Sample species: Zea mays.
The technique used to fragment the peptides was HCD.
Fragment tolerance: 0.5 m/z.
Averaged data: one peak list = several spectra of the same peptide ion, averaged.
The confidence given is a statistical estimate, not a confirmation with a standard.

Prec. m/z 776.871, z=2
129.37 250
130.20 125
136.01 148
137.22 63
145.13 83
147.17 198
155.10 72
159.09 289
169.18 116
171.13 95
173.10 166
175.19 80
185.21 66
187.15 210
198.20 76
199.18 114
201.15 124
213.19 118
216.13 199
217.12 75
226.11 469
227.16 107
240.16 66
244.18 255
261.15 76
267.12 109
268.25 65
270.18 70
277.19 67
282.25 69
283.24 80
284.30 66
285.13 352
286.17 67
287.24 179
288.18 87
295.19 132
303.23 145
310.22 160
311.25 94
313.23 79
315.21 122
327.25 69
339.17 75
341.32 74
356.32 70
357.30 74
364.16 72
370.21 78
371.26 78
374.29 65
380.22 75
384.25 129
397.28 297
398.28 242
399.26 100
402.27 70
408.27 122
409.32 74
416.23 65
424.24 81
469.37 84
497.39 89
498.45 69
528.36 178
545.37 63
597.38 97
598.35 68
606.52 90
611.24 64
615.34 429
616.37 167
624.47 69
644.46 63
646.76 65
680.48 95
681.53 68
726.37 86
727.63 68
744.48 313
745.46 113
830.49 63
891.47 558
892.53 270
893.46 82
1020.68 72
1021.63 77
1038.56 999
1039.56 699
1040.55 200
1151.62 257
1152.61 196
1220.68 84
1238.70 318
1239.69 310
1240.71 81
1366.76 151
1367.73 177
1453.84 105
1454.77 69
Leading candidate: VSGASIFFESMSYK
Confidence in the match: 99%
Modifications: none; Calculated monoisotopic mass: 1551.7279 Da; Matched intensity: 59%; Bonds covered: 13 of 13; Order not shown by the fragments: none
What each peak is: 136.01: immonium Y; 147.17: y1; 159.09: a2; 169.18: b2-H2O; 187.15: b2; 216.13: a3; 226.11: b3-H2O; 244.18: b3; 287.24: a4; 310.22: y2; 315.21: b4; 374.29: a5; 380.22: y3-NH3; 384.25: b5-H2O; 397.28: y3; 402.27: b5; 497.39: b6-H2O; 528.36: y4; 597.38: y5-H2O; 615.34: y5; 616.37: y5 M+1; 644.46: b7-H2O; 726.37: y6-H2O; 727.63: y13++; 744.48: y6; 745.46: y6 M+1; 891.47: y7; 892.53: y7 M+1; 1038.56: y8; 1039.56: y8 M+1; 1151.62: y9; 1152.61: y9 M+1; 1220.68: y10-H2O; 1238.70: y10; 1239.69: y10 M+1; 1366.76: y12; 1453.84: y13; 1454.77: y13 M+1